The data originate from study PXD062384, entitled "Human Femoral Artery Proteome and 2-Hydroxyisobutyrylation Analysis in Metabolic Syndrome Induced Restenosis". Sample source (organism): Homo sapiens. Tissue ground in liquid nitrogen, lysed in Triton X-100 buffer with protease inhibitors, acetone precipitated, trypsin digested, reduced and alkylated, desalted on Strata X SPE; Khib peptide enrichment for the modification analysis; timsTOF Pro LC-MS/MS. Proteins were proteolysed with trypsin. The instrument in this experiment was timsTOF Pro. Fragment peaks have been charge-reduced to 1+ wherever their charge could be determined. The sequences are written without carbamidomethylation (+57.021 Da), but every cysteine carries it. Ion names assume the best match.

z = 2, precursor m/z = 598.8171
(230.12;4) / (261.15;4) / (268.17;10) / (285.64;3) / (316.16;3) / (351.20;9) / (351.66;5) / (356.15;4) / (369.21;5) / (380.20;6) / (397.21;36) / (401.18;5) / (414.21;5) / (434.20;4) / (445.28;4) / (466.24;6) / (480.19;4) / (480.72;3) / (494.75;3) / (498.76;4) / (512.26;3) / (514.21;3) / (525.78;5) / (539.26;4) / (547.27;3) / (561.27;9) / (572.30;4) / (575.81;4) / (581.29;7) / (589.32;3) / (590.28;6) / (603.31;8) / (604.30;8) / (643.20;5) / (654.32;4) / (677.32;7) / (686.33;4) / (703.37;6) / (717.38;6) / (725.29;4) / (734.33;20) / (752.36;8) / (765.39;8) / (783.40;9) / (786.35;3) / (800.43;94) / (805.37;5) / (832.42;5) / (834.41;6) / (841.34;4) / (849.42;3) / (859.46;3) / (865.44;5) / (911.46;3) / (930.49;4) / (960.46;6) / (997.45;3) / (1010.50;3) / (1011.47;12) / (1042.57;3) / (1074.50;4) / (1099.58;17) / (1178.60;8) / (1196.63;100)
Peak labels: 261.15: y2 +NK; 445.28: y4 +IA; 703.37: y7 +SGN; 800.43: y8 +P; 1042.57: y10 +LE; 1099.58: y11 +G; 268.17: b3 +PGL; 397.21: b4 +E; 581.29: b6 +PS; 752.36: b8 +GN; 865.44: b9 +I; 783.40: y8-NH3; 911.46: y9-H2O; 369.21: a4; 1196.63: prec
Best candidate: PGLEPSGNIANK (confident, 99%)
Modifications: none; Elemental formula: C51H85N15O18; Monoisotopic mass: 1195.6197 Da; Precursor mass error: -0.0 ppm; Matched intensity: 55%; Backbone bonds with an ion: 9 of 11; Protein match: Filamin-A (FLNA, P21333); Protein positions: 389-400; Organism: Homo sapiens; Observed mass: 1195.620 Da; Termini: one end was not made by the enzyme